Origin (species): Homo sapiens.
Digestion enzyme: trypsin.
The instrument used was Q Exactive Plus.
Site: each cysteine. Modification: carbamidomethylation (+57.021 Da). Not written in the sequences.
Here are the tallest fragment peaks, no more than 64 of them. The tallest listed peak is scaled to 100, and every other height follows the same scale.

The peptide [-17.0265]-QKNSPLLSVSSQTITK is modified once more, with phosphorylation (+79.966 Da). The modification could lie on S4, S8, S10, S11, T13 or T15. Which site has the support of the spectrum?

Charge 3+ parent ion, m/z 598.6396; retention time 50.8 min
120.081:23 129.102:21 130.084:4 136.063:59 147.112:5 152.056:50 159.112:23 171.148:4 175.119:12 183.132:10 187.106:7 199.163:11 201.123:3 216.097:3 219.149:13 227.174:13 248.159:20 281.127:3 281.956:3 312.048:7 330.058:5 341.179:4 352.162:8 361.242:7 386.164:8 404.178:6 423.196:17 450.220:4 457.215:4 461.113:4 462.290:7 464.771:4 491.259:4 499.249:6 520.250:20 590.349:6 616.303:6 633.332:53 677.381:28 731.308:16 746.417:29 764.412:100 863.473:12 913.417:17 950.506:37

What is seen for b6 at 731.308 and y9 at 950.506 fits S4 and does not fit S8. Take b6 at 731.308, y7 at 764.412 and y9 at 950.506: this evidence fits S4 and not S10. y6 at 677.381, y7 at 764.412 and y9 at 950.506: consistent with S4, not with S11. The modification is located at S4, i.e. [-17.0265]-QKNS[+79.9663]PLLSVSSQTITK.

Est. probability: 99%
Interpreted peaks: 764.412: y7, 633.332: b6-98, 950.506: y9, 746.417: b7-98, 677.381: y6, 159.112: internal SV-28, 129.102: y1-18, 248.159: y2, 520.250: b5-98, 913.417: b8-18, 423.196: b4-98, 731.308: b6, 227.174: internal LL, 863.473: y8, 462.290: y4, 187.106: internal SV, 361.242: y3, 404.178: internal SSQT, 590.349: y5, 147.112: y1, 457.215: b8-18^2, 130.084: y1-17, 201.123: internal LS, 216.097: internal SQ